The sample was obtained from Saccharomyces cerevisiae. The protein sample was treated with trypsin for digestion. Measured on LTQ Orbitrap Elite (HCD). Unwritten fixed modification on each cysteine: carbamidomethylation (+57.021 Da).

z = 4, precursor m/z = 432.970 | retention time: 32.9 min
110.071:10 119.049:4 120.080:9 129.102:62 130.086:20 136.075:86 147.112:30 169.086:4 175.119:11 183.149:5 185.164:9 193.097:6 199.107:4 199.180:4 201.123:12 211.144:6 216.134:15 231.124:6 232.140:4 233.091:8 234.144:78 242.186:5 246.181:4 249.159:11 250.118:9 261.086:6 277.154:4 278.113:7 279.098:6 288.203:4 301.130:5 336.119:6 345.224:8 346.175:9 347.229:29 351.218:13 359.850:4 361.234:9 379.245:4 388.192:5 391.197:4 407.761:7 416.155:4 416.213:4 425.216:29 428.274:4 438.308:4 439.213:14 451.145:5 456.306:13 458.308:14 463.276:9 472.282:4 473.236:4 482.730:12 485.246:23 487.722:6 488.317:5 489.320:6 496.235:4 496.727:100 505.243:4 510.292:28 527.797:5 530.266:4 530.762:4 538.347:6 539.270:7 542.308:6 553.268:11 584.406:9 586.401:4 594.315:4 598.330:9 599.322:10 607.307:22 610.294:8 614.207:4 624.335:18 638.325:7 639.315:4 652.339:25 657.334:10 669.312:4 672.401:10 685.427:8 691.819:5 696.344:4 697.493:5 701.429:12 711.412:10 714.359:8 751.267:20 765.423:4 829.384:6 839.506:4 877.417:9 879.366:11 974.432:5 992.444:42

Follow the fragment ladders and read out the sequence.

The precursor has m/z 432.970 and charge 4+, which gives a neutral mass of 1727.851 Da.

Take water plus a proton (19.018) as the start and read the y series from the C-terminus:
y1 147.112: +128.094 = K
y2 234.144: +87.032 = S
y3 347.229: +113.085 = L/I
y4 510.292: +163.063 = Y
y5 624.335: +114.043 = N
From the end of the y ladder to the whole peptide (MH+): 1104.52 = a gap that this step does not resolve

b series, read from the N-terminus, starting from a proton (1.007):
b2 242.186: +241.179 = a gap, perhaps K + L/I
b3 379.245: +137.059 = H
b4 542.308: +163.063 = Y
b5 657.334: +115.026 = a mass that would fit D
b6 714.359: +57.025 = G
b7 877.417: +163.058 = Y
b8 992.444: +115.027 = D

Between the cleavages of b 992.444 and y 624.335, by the precursor mass: 113.09 = L/I

Sequence with mass gaps: [241.179]HY[115.026]GYDLNYLSK. Read L as L or I.

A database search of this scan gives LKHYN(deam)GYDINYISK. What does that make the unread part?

Gap 241.179 -> LK (241.179)
Gap 115.026 -> N(deam) (115.027)
Whole peptide: calculated 1727.852 Da, measured 1727.851.

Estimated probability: 0.99
Annotation: {"y1": 147.112, "y2": 234.144, "y3": 347.229, "y4": 510.292, "y5": 624.335, "b2": 242.186, "b3": 379.245, "b4": 542.308, "b5": 657.334, "b6": 714.359, "b7": 877.417, "b7 2+": 439.213, "b8": 992.444, "b8 2+": 496.727, "b9 2+": 553.268, "b10 2+": 610.294, "b11 2+": 691.819, "y1-H2O": 129.102, "y1-NH3": 130.086, "y2-H2O": 216.134, "y5-NH3": 607.307, "b3-H2O": 361.234, "b6-H2O": 696.344, "b8-H2O": 974.432, "b8-H2O 2+": 487.722, "internal IS": 201.123, "internal YI-CO": 249.159, "internal NY-CO": 250.118, "internal YI": 277.154, "internal NY": 278.113, "internal YN(deam)": 279.098, "internal HY": 301.130, "internal YN(deam)G": 336.119, "internal INY": 391.197, "internal HYN(deam)": 416.155, "internal N(deam)GYD": 451.145, "immonium H": 110.071, "immonium Y": 136.075}